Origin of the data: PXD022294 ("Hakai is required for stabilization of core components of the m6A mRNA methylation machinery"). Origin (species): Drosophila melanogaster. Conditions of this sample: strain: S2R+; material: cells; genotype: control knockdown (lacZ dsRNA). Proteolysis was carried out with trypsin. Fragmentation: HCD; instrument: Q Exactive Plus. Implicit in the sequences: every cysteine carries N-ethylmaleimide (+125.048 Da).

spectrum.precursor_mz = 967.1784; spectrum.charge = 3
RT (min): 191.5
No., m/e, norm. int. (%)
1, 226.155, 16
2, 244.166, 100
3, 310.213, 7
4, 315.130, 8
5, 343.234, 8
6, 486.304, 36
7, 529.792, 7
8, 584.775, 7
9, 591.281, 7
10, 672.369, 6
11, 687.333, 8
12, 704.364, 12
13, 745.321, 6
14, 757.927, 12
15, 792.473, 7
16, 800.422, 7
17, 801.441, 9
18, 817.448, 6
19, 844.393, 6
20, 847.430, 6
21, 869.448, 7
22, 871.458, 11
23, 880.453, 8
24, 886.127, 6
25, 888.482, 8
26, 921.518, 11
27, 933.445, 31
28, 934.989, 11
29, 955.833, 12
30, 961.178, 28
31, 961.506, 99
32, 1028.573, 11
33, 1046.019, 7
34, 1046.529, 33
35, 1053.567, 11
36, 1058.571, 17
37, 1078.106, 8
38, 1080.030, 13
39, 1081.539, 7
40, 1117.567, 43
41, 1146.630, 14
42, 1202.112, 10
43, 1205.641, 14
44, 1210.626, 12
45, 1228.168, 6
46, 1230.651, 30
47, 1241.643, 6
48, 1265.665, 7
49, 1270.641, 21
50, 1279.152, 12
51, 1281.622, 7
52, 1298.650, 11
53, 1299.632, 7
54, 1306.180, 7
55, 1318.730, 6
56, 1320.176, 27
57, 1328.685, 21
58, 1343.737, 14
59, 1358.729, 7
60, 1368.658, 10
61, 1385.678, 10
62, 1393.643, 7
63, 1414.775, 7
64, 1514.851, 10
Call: QSSAAYHVNNLLSPVLFHEALQHVPK (confident, 99%)
Molecular formula: C132H203N37O37; Calculated mass: 2898.5141 Da; Error: -0.2 ppm; Matched intensity: 59%; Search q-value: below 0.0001; Precursor neutral mass: 2898.513 Da; Order not fixed by the main ion series: Q1-A5, N9-L12, P14-V15, A20-Q22, P25-K26
Assigned peaks:
y2-H2O 226.155
y2 244.166
int PVL 310.213
y3 343.234
y9²⁺ 529.792
b11-NH3²⁺ 584.775
b7 745.321
y13²⁺ 757.927
y7 792.473
y14²⁺ 801.441
b8 844.393
y8 921.518
prec-H2O³⁺ 961.178
prec-NH3³⁺ 961.506
y18²⁺ 1028.573
b19-NH3²⁺ 1046.019
y9 1058.571
y19²⁺ 1078.106
b20-NH3²⁺ 1081.539
y20²⁺ 1146.630
b22-NH3²⁺ 1202.112
y10 1205.641
b22²⁺ 1210.626
y21²⁺ 1228.168
b23-NH3²⁺ 1270.641
b23²⁺ 1279.152
b12-NH3 1281.622
b12 1298.650
y11 1318.730
b24-NH3²⁺ 1320.176
b24²⁺ 1328.685
b13-NH3 1368.658
b13 1385.678
y13 1514.851
Another precursor seems to contribute: YLNEALLAINM[+15.9949]ADPITR [z=2] - y4 486.304, b5 591.281, y6 672.369, b6 704.364, b7 817.448, b8 888.482, y8 933.445, y9 1046.529, y10 1117.567, y11 1230.651, y12 1343.737, y13 1414.775